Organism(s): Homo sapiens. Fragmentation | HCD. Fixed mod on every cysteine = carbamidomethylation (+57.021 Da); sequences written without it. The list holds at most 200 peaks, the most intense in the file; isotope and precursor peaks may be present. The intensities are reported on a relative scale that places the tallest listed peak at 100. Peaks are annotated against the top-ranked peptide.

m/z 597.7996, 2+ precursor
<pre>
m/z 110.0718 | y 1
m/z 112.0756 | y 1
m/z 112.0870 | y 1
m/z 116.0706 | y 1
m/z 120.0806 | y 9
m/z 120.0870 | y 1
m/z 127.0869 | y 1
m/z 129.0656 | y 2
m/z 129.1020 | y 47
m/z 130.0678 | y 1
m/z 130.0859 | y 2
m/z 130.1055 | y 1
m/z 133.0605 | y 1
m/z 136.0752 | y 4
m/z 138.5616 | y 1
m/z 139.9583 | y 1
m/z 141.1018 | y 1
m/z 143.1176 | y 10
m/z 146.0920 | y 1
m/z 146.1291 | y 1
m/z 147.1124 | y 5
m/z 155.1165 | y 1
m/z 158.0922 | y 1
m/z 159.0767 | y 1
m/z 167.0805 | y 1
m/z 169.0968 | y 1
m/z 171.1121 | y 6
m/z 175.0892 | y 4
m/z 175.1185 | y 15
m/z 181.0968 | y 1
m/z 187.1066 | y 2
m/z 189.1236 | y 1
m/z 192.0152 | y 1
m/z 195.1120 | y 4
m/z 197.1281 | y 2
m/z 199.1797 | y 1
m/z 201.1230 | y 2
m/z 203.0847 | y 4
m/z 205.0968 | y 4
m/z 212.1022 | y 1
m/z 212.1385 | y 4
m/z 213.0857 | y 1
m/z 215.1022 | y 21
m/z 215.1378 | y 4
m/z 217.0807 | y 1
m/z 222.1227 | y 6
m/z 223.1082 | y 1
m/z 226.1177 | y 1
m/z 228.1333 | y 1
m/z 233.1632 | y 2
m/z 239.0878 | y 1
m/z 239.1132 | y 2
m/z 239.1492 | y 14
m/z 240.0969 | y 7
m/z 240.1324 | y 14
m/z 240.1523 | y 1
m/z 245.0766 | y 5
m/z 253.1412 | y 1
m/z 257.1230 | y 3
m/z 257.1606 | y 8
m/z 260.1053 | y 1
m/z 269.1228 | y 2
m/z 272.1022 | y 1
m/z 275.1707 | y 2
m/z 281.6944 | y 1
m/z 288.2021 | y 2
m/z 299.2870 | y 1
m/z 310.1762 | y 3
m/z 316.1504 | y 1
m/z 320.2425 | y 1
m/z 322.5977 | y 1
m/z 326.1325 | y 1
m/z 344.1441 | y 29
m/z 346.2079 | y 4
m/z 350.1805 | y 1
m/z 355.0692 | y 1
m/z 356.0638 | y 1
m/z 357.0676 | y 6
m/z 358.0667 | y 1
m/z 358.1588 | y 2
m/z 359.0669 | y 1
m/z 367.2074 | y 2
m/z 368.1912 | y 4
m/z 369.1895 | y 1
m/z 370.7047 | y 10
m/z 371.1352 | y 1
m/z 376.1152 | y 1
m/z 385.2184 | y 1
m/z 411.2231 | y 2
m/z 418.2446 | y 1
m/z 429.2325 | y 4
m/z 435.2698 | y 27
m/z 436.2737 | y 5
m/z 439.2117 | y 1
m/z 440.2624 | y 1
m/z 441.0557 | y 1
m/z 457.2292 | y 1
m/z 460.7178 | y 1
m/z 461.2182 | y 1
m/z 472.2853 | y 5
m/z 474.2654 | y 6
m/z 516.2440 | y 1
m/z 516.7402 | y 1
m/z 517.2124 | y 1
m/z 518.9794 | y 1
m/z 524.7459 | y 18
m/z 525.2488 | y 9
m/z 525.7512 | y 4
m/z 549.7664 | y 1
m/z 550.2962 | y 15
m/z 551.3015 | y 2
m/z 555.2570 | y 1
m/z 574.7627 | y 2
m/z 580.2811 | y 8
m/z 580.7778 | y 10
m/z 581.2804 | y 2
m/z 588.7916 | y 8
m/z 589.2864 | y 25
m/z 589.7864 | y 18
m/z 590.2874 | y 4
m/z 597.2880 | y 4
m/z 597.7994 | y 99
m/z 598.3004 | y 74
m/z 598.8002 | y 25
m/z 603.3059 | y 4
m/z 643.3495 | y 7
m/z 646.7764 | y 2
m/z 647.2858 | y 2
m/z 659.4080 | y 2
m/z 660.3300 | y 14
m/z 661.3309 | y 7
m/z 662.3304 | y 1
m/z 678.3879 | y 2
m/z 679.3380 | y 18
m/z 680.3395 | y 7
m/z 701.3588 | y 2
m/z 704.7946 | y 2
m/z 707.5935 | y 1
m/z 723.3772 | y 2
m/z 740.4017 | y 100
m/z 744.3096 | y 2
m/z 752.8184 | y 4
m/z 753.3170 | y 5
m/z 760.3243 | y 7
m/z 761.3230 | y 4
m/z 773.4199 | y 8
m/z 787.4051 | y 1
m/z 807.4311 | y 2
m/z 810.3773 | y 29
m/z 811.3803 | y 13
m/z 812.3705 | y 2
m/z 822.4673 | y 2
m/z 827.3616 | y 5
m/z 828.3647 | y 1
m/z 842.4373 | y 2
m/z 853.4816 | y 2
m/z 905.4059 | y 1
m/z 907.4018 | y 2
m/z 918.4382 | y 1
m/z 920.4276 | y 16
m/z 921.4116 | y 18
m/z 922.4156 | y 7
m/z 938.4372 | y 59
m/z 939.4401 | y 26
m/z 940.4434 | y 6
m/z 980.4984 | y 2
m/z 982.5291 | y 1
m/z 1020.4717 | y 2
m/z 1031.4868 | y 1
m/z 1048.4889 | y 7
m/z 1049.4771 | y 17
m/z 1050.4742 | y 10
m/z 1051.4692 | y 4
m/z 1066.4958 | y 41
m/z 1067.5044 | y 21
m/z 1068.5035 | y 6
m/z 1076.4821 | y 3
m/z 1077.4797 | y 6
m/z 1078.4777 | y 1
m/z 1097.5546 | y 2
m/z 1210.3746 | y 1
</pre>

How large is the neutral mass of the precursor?
With 1.00728 as the proton mass, (m/z − 1.00728) × 2 = 1193.585 Da.

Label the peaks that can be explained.
175.1185 = y1 +R, 288.2021 = y2 +L, 435.2698 = y3 +F, 550.2962 = y4 +D, 679.3380 = y5 +E, 810.3773 = y6 +M, 938.4372 = y7 +Q, 1066.4958 = y8 +Q, 257.1606 = b2 +KQ, 385.2184 = b3 +Q, 760.3243 = b6 +MED, 907.4018 = b7 +F, 1020.4717 = b8 +L, 158.0922 = y1-NH3, 418.2446 = y3-NH3, 920.4276 = y7-H2O, 921.4116 = y7-NH3, 460.7178 = y7-H2O^2, 1048.4889 = y8-H2O, 1049.4771 = y8-NH3, 524.7459 = y8-H2O^2, 239.1492 = b2-H2O, 240.1324 = b2-NH3, 367.2074 = b3-H2O, 368.1912 = b3-NH3, 588.7916 = parent-H2O^2, 589.2864 = parent-NH3^2, 597.7994 = parent^2, 217.0807 = internal ED-CO, 245.0766 = internal ED, 257.1230 = internal QQ, 260.1053 = internal QM, 376.1152 = internal MED, 112.0870 = immonium R-NH3, 120.0806 = immonium F, 240.1523 = b2-H2O+i, 436.2737 = y3+i, 461.2182 = y7-H2O^2+i, 525.2488 = y8-H2O^2+i, 525.7512 = y8-H2O^2+2i, 551.3015 = y4+i, 589.7864 = parent-NH3^2+i, 590.2874 = parent-NH3^2+2i, 598.3004 = parent^2+i, 598.8002 = parent^2+2i, 680.3395 = y5+i, 761.3230 = b6+i, 811.3803 = y6+i, 922.4156 = y7-NH3+i, 939.4401 = y7+i, 940.4434 = y7+2i, 1050.4742 = y8-NH3+i, 1051.4692 = y8-NH3+2i, 1067.5044 = y8+i, 1068.5035 = y8+2i

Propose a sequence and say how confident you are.
* KQQMEDFLR | 0.99

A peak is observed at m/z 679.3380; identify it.
The ion at m/z 679.3380 is y5, corresponding to the last 5 residues (EDFLR), charge 1+.

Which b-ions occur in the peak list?
b2, b3, b6, b7 and b8.